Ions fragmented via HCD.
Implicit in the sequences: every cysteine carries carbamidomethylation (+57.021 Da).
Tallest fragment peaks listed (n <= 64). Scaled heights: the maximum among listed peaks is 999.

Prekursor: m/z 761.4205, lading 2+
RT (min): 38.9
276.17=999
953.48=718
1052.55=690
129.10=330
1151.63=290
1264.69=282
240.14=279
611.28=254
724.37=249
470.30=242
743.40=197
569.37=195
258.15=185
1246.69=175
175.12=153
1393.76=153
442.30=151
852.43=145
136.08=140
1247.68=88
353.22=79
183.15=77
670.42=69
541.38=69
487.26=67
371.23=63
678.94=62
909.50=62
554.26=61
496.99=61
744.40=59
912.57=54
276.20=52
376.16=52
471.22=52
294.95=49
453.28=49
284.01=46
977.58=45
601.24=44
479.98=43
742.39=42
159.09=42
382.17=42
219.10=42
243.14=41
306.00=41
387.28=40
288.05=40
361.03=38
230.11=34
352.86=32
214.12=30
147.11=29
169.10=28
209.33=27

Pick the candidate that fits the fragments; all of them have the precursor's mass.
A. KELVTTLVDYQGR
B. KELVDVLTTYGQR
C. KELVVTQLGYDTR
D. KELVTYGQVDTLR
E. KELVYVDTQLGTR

The answer is KELVVTQLGYDTR, option C. Matching the b and y ions to the spectrum gives 6 for A, 6 for B, 15 for C, 6 for D and 8 for E.

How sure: near certain, 99%
Peaks accounted for:
immonium Y 136.08
y1 175.12
b2-H2O 240.14
int(EL) 243.14
b2 258.15
y2 276.17
b3-H2O 353.22
b3 371.23
a4 442.30
b4-NH3 453.28
b4 470.30
a5 541.38
y4 554.26
b5 569.37
y5 611.28
b6 670.42
y6 724.37
y7 852.43
y8 953.48
y9 1052.55
y10 1151.63
b11 1246.69
y11-NH3 1247.68
y11 1264.69